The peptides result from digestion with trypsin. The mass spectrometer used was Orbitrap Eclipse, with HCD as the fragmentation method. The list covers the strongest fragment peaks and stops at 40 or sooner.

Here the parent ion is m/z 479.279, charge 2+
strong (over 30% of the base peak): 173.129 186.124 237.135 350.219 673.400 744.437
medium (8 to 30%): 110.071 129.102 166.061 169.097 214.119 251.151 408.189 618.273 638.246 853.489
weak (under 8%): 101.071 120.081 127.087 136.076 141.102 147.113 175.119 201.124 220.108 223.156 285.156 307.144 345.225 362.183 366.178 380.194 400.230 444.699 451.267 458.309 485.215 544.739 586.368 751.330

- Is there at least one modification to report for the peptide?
  Nope.

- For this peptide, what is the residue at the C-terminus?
  Arginine, written R.

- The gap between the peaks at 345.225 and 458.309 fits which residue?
  The interval measures 113.084 and matches leucine or isoleucine (L/I), residue mass 113.084.

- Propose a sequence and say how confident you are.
  NVASQLAVR
Assignment confidence: 0.99

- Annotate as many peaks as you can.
  immonium Q 101.071, y1 175.119, a2 186.124, b2 214.119, b3 285.156, y3 345.225, y4 458.309, y5 586.368, y6 673.400, y7 744.437

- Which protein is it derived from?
  Large ribosomal subunit protein mL45 (Mrpl45, A0A8C2L6W2), residues 115 to 123; the same sequence is also encoded elsewhere (other genes: 1).